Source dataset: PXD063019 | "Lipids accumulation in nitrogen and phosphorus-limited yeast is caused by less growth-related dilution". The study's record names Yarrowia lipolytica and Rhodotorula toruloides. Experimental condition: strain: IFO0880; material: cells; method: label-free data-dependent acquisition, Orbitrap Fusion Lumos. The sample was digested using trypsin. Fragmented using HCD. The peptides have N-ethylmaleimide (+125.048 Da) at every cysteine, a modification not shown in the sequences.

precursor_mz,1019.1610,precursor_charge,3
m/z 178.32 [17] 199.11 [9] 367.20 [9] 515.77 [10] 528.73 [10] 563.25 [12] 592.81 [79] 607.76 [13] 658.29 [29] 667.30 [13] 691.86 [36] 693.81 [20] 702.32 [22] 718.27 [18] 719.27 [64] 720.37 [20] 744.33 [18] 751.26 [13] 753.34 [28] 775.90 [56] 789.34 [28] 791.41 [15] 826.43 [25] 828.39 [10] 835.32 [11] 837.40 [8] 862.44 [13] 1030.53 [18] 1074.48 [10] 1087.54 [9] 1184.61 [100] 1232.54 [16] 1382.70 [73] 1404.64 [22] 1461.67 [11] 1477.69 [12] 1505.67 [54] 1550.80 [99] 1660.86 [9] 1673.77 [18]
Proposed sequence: RSSAANDSPSTSATATPAPTPGPAAAGGALSGMK, probability 0.90
Intensity explained: 85% | Bond coverage: 14 of 33 | Order not fixed by the main ion series: R1-D7, P9-T11, S12-A13, P17-A18, P19-T20, P23-A24, G27-K34
Labelled peaks:
- int TP, 199.11
- int TPAP, 367.20
- y12^2, 515.77
- b11-18^2, 528.73
- y14^2, 592.81
- b13-18^2, 607.76
- b14-18^2, 658.29
- b14^2, 667.30
- y16^2, 691.86
- b15-18^2, 693.81
- b7, 702.32
- y8, 720.37
- b16-18^2, 744.33
- b16^2, 753.34
- y18^2, 775.90
- b8, 789.34
- y9, 791.41
- y19^2, 826.43
- b18-18^2, 828.39
- b18^2, 837.40
- y10, 862.44
- y12, 1030.53
- b11, 1074.48
- y13, 1087.54
- y14, 1184.61
- b13, 1232.54
- y16, 1382.70
- b15, 1404.64
- a16, 1477.69
- b16, 1505.67
- y18, 1550.80
- b18, 1673.77